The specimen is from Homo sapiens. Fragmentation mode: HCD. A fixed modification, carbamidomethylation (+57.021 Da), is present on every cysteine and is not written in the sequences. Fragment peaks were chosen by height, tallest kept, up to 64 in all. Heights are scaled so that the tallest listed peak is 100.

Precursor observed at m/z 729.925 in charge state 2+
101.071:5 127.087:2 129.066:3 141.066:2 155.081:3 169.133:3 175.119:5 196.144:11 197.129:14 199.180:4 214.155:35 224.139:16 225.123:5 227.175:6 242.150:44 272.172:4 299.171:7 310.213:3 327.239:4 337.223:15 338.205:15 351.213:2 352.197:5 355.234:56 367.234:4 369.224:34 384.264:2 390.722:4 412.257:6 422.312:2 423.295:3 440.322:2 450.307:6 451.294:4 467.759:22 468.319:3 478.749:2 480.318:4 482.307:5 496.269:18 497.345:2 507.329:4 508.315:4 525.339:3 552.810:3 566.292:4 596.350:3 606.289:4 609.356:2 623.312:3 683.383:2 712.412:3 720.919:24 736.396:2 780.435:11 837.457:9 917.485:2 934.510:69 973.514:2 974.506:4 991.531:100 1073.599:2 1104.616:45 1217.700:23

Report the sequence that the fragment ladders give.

The precursor's neutral mass is 1457.835 Da, given m/z 729.925 and charge 2+.

Start at 19.018 (water plus a proton) and follow the y series from the C-terminus:
y1 175.119: +156.101 = R
y2 272.172: +97.053 = P
y3 369.224: +97.052 = P
y4 482.307: +113.083 = L/I
y5 596.350: +114.043 = N
y6 683.383: +87.033 = S
y7 780.435: +97.052 = P
y8 837.457: +57.022 = G
y9 934.510: +97.053 = P
y10 991.531: +57.021 = G
y11 1104.616: +113.085 = L/I
y12 1217.700: +113.084 = L/I
From the last y ion to the whole peptide (MH+): 241.14 = a gap (could be L/I + Q, in either order)

b ions: N-terminus first, starting mass one proton (1.007):
b2 242.150: +241.143 = a gap (could be L/I + Q, in either order)
b3 355.234: +113.084 = L/I
b4 468.319: +113.085 = L/I
b5 525.339: +57.020 = G

Putting the steps together: {241.143}LLGPGPSNLPPR. This is not a full sequence. Mass does not tell L from I, so L stands for either.

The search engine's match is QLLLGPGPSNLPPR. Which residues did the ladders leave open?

- QL: calculated 241.143, observed 241.143
Whole peptide: calculated 1457.835 Da, measured 1457.835.

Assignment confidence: confident
Peak annotations:
y1	175.119
y2	272.172
y3	369.224
y4	482.307
y5	596.350
y6	683.383
y7	780.435
y7++	390.722
y8	837.457
y9	934.510
y9++	467.759
y10	991.531
y10++	496.269
y11	1104.616
y11++	552.810
y12	1217.700
y12++	609.356
b2	242.150
b3	355.234
b4	468.319
b5	525.339
y3-H2O	351.213
y3-NH3	352.197
y9-NH3	917.485
y10-H2O	973.514
y10-NH3	974.506
b2-H2O	224.139
b2-NH3	225.123
b3-H2O	337.223
b3-NH3	338.205
b4-H2O	450.307
b4-NH3	451.294
b5-H2O	507.329
b5-NH3	508.315
b11-NH3	1073.599
a1	101.071
a2	214.155
a3	327.239
a4	440.322
a5	497.345
p-H2O++	720.919
GP-CO internal	127.087
GP internal	155.081
LL-CO internal	199.180
LL internal	227.175
PGPSNL internal	566.292